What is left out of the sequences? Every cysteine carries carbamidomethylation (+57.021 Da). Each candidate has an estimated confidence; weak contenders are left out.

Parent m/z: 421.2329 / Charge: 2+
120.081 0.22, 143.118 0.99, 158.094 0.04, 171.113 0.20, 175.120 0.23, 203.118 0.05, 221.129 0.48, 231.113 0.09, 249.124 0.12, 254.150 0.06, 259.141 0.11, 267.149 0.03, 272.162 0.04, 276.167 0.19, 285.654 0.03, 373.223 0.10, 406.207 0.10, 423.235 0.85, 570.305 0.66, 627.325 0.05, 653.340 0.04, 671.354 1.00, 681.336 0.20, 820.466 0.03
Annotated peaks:
y1	175.120
y2	276.167
y3	423.235
y4	570.305
y4²⁺	285.654
y5	671.354
b2	171.113
b3	272.162
y1-NH3	158.094
y2-NH3	259.141
y3-NH3	406.207
y5-H2O	653.340
b3-H2O	254.150
a2	143.118
internal TF-CO	221.129
internal TF-H2O	231.113
internal TF	249.124
immonium F	120.081
Suggested sequence: GLTFFTR
Conf.: almost certain, 99%
Other contenders: -
Mods: none | Molecular formula: C40H60N10O10 | Precursor mass error: +2.2 ppm | Observed mass: 840.451 Da | Residues whose order the peaks leave open: G1-L2

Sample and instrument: The sample originates from Brucella abortus. Recorded for this sample: strain: 104-M; material: cells. The digest was prepared with trypsin. The instrument in this experiment was Q Exactive.